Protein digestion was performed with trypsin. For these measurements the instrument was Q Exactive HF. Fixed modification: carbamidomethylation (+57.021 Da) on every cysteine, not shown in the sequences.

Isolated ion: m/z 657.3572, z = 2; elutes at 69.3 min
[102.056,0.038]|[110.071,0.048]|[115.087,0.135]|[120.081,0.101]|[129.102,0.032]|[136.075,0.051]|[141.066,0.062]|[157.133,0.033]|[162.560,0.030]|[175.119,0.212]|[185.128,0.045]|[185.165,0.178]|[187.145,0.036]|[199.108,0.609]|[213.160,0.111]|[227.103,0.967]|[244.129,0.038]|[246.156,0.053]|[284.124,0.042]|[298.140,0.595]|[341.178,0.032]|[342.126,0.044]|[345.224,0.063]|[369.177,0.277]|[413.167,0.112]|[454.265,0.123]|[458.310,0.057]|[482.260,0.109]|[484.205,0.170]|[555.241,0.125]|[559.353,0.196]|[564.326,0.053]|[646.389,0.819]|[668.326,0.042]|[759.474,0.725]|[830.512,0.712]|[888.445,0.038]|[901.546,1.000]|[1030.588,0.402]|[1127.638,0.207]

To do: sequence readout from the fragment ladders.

The precursor appears at m/z 657.3572 with charge 2+; its neutral mass is 1312.700 Da.

Series: y; read from: C-terminus; start: water plus a proton (19.018):
y1 175.119: +156.101 = R
y2 246.156: +71.037 = A
y3 345.224: +99.068 = V
y4 458.310: +113.086 = L/I
y5 559.353: +101.043 = T
y6 646.389: +87.036 = S
y7 759.474: +113.085 = L/I
y8 830.512: +71.038 = A
y9 901.546: +71.034 = A
y10 1030.588: +129.042 = E
y11 1127.638: +97.050 = P
The last y ion falls 186.07 short of MH+, which corresponds to a gap that fits W, or A + D, or E + G (order open)

Starting from a proton (1.007), the b series reads from the N-terminus:
b ion 284.124: +283.117 = a gap that fits P + W (order open)
b ion 413.167: +129.043 = E
b ion 484.205: +71.038 = A
b ion 555.241: +71.036 = A
b ion 668.326: +113.085 = L/I

That gives [186.07]PEAALSTLVAR; these steps do not settle the rest. L = Leu or Ile.

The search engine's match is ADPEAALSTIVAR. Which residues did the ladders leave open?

AD accounts for the 186.07 gap (calc. 186.064).
The whole peptide comes to 1312.699 Da, against 1312.700 measured.

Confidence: 99%
Peaks accounted for: 901.546 -> y(9), 227.103 -> internal PE, 646.389 -> y(6), 759.474 -> y(7), 830.512 -> y(8), 199.108 -> internal PE-CO, 298.140 -> internal PEA, 1030.588 -> y(10), 369.177 -> internal PEAA, 175.119 -> y(1), 1127.638 -> y(11), 559.353 -> y(5), 185.165 -> internal IV-CO, 484.205 -> b(5), 555.241 -> b(6), 413.167 -> b(4), 213.160 -> internal IV, 482.260 -> internal PEAAL, 345.224 -> y(3), 458.310 -> y(4), 246.156 -> y(2), 564.326 -> y(11)^2, 185.128 -> internal AL, 284.124 -> b(3), 668.326 -> b(7), 102.056 -> immonium E, 157.133 -> internal AL-CO